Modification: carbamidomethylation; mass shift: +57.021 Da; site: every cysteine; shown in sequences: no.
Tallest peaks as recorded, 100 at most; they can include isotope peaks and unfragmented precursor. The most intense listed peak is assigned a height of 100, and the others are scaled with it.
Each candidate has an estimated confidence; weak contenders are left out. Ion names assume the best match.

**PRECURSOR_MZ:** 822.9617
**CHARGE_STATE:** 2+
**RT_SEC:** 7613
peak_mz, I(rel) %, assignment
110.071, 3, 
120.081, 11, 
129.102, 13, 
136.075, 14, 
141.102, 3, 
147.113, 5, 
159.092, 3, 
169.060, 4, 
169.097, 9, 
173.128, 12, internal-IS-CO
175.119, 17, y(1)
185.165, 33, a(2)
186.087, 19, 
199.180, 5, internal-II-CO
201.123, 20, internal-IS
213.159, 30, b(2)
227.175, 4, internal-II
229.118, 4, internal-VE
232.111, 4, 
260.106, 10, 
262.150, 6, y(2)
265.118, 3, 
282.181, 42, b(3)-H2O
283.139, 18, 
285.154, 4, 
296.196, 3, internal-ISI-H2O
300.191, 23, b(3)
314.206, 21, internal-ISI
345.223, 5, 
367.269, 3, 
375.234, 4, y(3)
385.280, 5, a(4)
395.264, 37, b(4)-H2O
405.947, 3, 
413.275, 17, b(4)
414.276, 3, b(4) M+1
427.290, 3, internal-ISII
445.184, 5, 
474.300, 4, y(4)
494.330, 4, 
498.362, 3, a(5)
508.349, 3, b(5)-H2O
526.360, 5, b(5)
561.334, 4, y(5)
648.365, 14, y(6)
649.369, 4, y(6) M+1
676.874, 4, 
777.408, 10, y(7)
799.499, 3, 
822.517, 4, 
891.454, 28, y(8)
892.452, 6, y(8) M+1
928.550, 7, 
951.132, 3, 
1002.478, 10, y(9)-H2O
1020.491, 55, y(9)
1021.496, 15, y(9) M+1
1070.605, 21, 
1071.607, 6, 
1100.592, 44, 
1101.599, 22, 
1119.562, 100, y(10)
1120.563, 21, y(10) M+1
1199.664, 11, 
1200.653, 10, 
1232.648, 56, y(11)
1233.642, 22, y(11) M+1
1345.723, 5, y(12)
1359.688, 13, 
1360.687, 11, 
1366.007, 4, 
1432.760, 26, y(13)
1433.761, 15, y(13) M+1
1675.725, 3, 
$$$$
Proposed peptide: VISIIVENESSVLSR
Est. probability: 99%
Not ruled out: -
Modified residues: none; Formula: C71H125N19O25; Precursor mass error: -0.3 ppm; Matched intensity: 69%; Bonds covered: 13 of 14; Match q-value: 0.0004

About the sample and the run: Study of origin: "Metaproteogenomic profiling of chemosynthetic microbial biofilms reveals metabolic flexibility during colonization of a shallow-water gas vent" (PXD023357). Sample conditions: organism: microbial mat metagenome (Epsilon- and Gammaproteobacteria); material: filamentous microbial biofilm; setting: shallow-water marine gas vent, about 3 m depth; extract: total protein, Laemmli buffer and urea, in-gel trypsin digest; method: label-free nanoLC-MS/MS, C18, Q Exactive HF, data-dependent acquisition. The proteins were cleaved with trypsin.